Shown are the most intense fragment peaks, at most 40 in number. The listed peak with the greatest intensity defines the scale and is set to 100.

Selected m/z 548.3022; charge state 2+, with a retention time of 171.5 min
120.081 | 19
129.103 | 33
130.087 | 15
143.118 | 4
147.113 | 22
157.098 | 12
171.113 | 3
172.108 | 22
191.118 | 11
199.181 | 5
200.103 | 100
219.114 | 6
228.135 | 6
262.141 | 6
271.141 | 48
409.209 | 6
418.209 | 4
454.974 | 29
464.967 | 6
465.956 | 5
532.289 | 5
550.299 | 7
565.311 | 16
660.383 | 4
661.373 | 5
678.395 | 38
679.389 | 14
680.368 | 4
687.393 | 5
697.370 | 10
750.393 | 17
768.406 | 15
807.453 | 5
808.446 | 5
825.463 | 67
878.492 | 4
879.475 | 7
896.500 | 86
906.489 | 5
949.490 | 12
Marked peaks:
200.103	b2
896.500	y7
825.463	y6
271.141	b3
678.395	y5
129.103	y1-H2O
147.113	y1
172.108	a2
120.081	imm(F)
565.311	y4
130.087	y1-NH3
949.490	b8
191.118	internal AF-CO
879.475	y7-NH3
262.141	y2
409.209	y3
219.114	internal AF
807.453	y6-H2O
661.373	y5-NH3
532.289	internal IRFD
687.393	b6
878.492	y7-H2O
418.209	b4
660.383	y5-H2O
143.118	internal VA-CO
171.113	internal VA
Best hit: (carb)-GVAFIRFDK - very strong
Mods: carbamylation on the N-terminus | Elemental formula: C51H78N14O13 | Theoretical neutral mass: 1094.5873 Da | Precursor error: +2.3 ppm | Share of listed intensity explained: 80% | Species: Homo sapiens | Order not fixed by the main ion series: G1-V2

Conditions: Sample organism: Homo sapiens. The sample: strain: HEK293T; material: cells; method: Q Exactive, data-dependent MS/MS. The peptides come from proteins digested with trypsin. Fragmentation: HCD.